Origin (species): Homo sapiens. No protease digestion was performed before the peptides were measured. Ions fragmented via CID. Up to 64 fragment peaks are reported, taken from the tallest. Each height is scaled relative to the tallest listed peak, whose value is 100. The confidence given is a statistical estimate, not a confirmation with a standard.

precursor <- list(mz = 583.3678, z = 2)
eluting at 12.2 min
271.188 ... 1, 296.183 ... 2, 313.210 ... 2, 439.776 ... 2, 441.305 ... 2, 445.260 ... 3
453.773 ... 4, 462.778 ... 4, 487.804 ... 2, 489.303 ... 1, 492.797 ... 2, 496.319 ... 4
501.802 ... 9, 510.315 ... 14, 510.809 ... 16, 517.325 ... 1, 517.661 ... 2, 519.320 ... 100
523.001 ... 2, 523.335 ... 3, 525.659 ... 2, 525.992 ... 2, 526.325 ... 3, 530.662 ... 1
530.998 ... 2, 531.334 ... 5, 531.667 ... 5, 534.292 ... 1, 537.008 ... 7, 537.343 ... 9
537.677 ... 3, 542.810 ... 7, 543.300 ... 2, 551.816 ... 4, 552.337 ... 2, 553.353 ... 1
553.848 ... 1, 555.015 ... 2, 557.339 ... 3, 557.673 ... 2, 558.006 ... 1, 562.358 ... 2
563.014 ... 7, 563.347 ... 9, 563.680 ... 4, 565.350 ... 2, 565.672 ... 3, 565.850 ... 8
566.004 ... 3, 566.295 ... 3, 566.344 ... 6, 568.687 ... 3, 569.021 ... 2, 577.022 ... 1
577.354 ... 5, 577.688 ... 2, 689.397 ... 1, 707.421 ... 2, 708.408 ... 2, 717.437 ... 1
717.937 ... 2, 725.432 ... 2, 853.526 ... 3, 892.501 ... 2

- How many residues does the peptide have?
  9 residues in total.

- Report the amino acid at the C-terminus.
  K, that is, lysine.

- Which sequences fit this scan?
  #1 RRKQHSLLK, 0.99

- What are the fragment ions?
  296.183: b2-NH3, 313.210: b2, 441.305: b3, 445.260: b7-NH3++, 453.773: b7++, 501.802: b8-NH3++, 510.315: b8++, 552.337: b4-NH3, 689.397: b5-NH3, 707.421: y6-H2O, 708.408: y6-NH3, 725.432: y6, 853.526: y7